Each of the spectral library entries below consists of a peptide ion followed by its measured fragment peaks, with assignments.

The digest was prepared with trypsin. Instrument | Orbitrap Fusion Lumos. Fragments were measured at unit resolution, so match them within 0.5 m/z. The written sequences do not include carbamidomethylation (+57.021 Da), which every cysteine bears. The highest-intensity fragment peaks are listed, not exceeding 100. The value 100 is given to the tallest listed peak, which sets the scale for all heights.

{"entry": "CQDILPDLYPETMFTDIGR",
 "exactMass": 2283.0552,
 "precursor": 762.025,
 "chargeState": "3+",
 "data": [[199.1,5],[227.1,6],[270.2,4],[310.2,4],[326.2,6],[328.2,7,"y3-17"],[345.3,9,"y3"],[383.2,4],[404.1,6,"b3"],[460.3,4,"y4"],[461.3,7],[489.3,6],[498.4,4],[517.2,13,"b4"],[546.4,4],[561.3,12,"y5"],[571.4,4],[574.7,11],[575.4,5],[583.9,33,"y10(2+)"],[597.3,4],[602.2,8],[612.3,5,"b5-18"],[614.4,7],[628.4,4],[630.3,19,"b5"],[633.3,10],[649.4,5],[665.4,6,"y11(2+)"],[668.4,6],[673.3,5],[679.9,4],[683.5,6],[686.4,5],[689.3,4],[695.4,4],[704.4,9],[708.4,24,"y6"],[712.4,4],[718.6,5],[722.0,6,"y12(2+)"],[729.3,9],[731.5,6],[739.3,4],[741.5,5],[744.5,7],[748.3,4],[753.5,6],[757.1,6],[773.7,4],[777.4,4],[786.5,6],[799.5,8],[803.4,10],[804.5,4],[817.6,4],[820.8,4],[822.5,5],[827.5,5],[839.4,18,"y7"],[842.4,24,"b7"],[849.5,4],[856.6,6],[860.6,5],[873.4,5],[877.7,4],[892.4,12],[895.4,6],[902.6,5],[906.6,4],[912.6,6],[917.3,6],[920.6,5],[927.6,8],[932.4,5],[940.6,38,"y8"],[951.5,4],[955.5,20,"b8"],[957.7,5],[977.6,4],[983.6,4],[987.7,5],[988.6,14],[994.7,4],[1005.5,15],[1022.7,5],[1028.8,4],[1045.8,4],[1051.5,4],[1069.5,22,"y9"],[1090.6,5],[1101.6,6],[1118.6,14,"b9"],[1121.6,4],[1126.7,4],[1148.6,5],[1166.6,100,"y10"],[1183.6,12],[1329.7,7,"y11"],[1367.8,8]]}
Assignment confidence: 0.99

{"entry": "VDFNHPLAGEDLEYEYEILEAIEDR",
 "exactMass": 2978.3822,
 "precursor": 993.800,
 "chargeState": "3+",
 "data": [[293.2,26],[419.2,17,"y3"],[423.3,13,"y7(2+)"],[509.3,13],[532.3,24,"y4"],[547.9,17],[585.3,21],[598.5,23,"b11(2+)"],[603.4,51,"y5"],[612.4,37],[613.3,15],[621.4,23],[648.5,15],[655.4,14],[657.0,49],[670.2,16],[706.5,18],[714.5,18],[719.5,30,"b13(2+)"],[732.4,71,"y6"],[741.5,14],[769.5,15],[777.6,14],[786.5,14],[793.5,32],[798.6,13],[800.6,24],[809.5,14],[815.5,21],[823.5,16,"b7"],[825.5,14],[827.5,20,"y7-18 or y13-18(2+)"],[845.5,100,"y7"],[851.5,15],[855.5,16],[864.6,14],[865.7,31,"b15(2+)"],[868.4,15],[880.4,36],[894.5,25,"b8"],[899.6,13],[914.3,17],[922.4,13],[940.5,22,"y8-18"],[945.6,15],[947.5,13],[951.6,16,"b9"],[958.6,77,"y8"],[962.6,18],[972.6,21],[975.5,15],[981.5,17],[984.7,14],[987.5,14],[997.6,38],[1011.6,27,"b17(2+)"],[1050.5,16],[1057.6,15],[1064.5,39],[1069.6,20,"y9-18"],[1075.6,20],[1080.5,24,"b10"],[1085.7,14],[1087.6,74,"y9"],[1096.6,24],[1110.7,14],[1125.7,16],[1134.7,14],[1146.7,18],[1150.8,19],[1156.7,18],[1163.7,27],[1177.6,15,"b11-18"],[1187.9,16],[1195.7,82,"b11"],[1197.7,47],[1212.7,19],[1223.7,13],[1226.6,19],[1232.5,16],[1236.7,13],[1243.6,17],[1250.7,82,"y10"],[1253.7,23],[1276.7,14],[1280.7,14],[1287.8,14],[1308.6,37,"b12"],[1312.7,18],[1338.7,24],[1361.8,15],[1377.9,18],[1379.7,41,"y11"],[1409.8,15],[1411.7,26],[1437.7,93,"b13"],[1542.8,34,"y12"],[1600.8,26,"b14"],[1671.8,14,"y13"],[1729.8,33,"b15"]]}
Assignment confidence: 0.99

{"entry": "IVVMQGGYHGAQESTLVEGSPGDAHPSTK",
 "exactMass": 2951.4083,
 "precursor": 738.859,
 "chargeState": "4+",
 "data": [[185.3,28,"a2"],[213.3,29,"b2"],[312.3,11,"b3"],[432.4,28,"y4"],[455.3,31,"y9(2+)"],[456.0,14],[478.3,9],[499.1,9,"y10(2+)"],[527.5,7,"y11(2+)"],[530.5,5],[541.1,8],[549.8,8],[551.4,5,"y5-18"],[559.0,4],[565.1,5],[569.4,7,"y5"],[582.8,9],[592.1,9,"y12(2+)"],[593.5,7],[606.6,18],[614.6,7],[615.5,18],[622.3,6],[623.5,9,"y6-17"],[640.5,17,"y6"],[641.6,9,"y6 13C"],[656.1,22],[663.0,7],[665.1,26],[671.7,10],[672.6,6],[680.7,5],[686.1,11,"b13(2+)"],[698.2,8,"y14(2+)"],[703.6,10],[705.2,8],[706.1,5],[712.3,9],[720.1,5],[721.5,18],[729.6,9,"b14(2+)"],[730.6,17],[733.3,7],[734.2,8],[751.4,6],[755.5,6,"y7"],[761.8,8],[762.6,12],[771.2,17,"b15-18(2+)"],[780.3,8,"b15(2+)"],[794.6,6],[800.5,7],[812.5,14,"y8"],[829.8,12],[832.5,6],[850.5,6],[862.6,7],[869.5,6],[881.4,7],[891.6,8,"y9-18"],[901.6,7],[909.5,100,"y9"],[914.5,11,"y27(3+)"],[930.5,6],[952.4,6],[961.6,5],[970.5,8],[988.5,5],[994.8,5],[996.5,20,"y10"],[1029.5,8],[1035.6,10,"y11-18"],[1053.6,74,"y11"],[1059.5,8],[1062.5,7],[1081.5,5],[1098.5,7],[1101.5,6],[1133.7,5],[1146.6,7],[1155.7,7],[1158.6,9],[1164.6,19,"y12-18"],[1182.6,72,"y12"],[1191.9,8,"y24(2+)"],[1200.6,5],[1204.7,5],[1211.6,6],[1229.6,12],[1245.8,11],[1247.6,10],[1281.7,34,"y13"],[1310.7,6],[1328.6,17],[1346.6,12],[1360.7,7],[1394.7,7,"y14"],[1441.7,6],[1459.7,19],[1558.7,14,"b15"]]}
Assignment confidence: 0.99

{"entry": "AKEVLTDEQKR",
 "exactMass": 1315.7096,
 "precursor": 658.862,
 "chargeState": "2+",
 "data": [[175.1,8,"y1"],[200.2,14,"b2"],[286.2,5],[311.2,5,"b3-18"],[312.1,4],[329.2,13,"b3"],[385.3,10],[400.3,5,"a4"],[428.3,14,"b4"],[431.3,7,"y3"],[445.3,4],[449.7,5],[452.8,4],[457.0,4],[466.5,4],[469.4,4],[480.4,6],[485.3,3],[489.4,5],[495.5,6],[498.4,6],[499.6,4],[501.7,3],[504.3,3],[506.4,5],[509.4,6],[514.5,4],[515.4,4],[520.3,7],[523.6,8],[525.9,6],[528.0,4],[529.3,8],[531.4,6],[535.3,4],[537.2,7],[539.3,4],[541.4,19,"b5"],[544.2,8],[545.2,4],[546.0,4],[550.3,11],[554.3,18],[558.0,8],[559.4,32,"y9(2+)"],[560.3,12,"y4"],[563.5,7],[566.5,5],[569.3,6],[570.9,4],[572.3,8],[573.4,4],[574.6,10],[577.6,11],[579.6,8],[581.5,8],[583.6,5],[587.2,11],[589.7,16],[594.3,7],[596.8,7],[602.1,10],[606.0,6],[608.5,8],[613.7,10],[614.5,6],[617.3,9],[619.6,7],[623.6,29,"y10(2+)"],[626.6,6],[628.4,11],[631.7,5],[637.5,8],[640.6,8],[641.4,13],[645.5,3],[650.1,46,"precursor-18(2+)"],[651.0,5],[653.1,9],[675.4,24,"y5"],[710.4,7],[716.9,3],[726.8,4],[740.5,3,"b7-17"],[744.7,4],[757.5,7,"b7"],[776.4,66,"y6"],[815.4,4],[826.7,5],[851.7,4],[871.6,5,"y7-18"],[889.5,87,"y7"],[900.6,4],[914.4,3],[943.3,4],[971.7,4],[988.6,75,"y8"],[1099.6,16,"y9-18"],[1117.6,100,"y9"],[1143.5,10]]}
Assignment confidence: 0.99